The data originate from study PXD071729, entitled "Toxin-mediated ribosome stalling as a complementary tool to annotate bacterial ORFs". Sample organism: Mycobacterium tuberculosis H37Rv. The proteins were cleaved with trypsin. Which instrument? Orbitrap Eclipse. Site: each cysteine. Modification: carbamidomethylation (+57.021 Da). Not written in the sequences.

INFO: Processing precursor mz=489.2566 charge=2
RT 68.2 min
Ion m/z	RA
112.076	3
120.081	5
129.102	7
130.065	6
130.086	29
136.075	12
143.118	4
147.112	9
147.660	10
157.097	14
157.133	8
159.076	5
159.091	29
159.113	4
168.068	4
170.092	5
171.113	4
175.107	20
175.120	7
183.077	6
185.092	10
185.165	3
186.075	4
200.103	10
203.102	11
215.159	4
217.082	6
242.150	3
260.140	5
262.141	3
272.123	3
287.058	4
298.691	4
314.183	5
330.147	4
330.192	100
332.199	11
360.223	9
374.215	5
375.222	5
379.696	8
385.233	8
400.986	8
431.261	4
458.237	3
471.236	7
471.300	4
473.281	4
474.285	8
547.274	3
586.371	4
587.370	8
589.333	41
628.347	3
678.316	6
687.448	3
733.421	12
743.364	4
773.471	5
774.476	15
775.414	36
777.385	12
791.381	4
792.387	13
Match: TTWTGAGGVK
Posterior probability: 0.99
Other contenders: -
Modifications: none; Molecular formula: C43H68N12O14; Theoretical neutral mass: 976.4978 Da; Intensity explained: 34%; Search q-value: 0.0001; Protein: Conserved protein (Rv3718c, I6XI16); Protein positions: 107-116; Taxon: Mycobacterium tuberculosis; Precursor neutral mass: 976.499 Da
Fragment matches: y1+ +K 147.112; y4+ +GGV 360.223; y5+ +A 431.261; y7+ +TG 589.333; y8+ +W 775.414; b2+ +TT 203.102; y1-H2O+ 129.102; y1-NH3+ 130.086; y8-NH3++ 379.696; b2-H2O+ 185.092; a2+ 175.107; Imm-W 159.091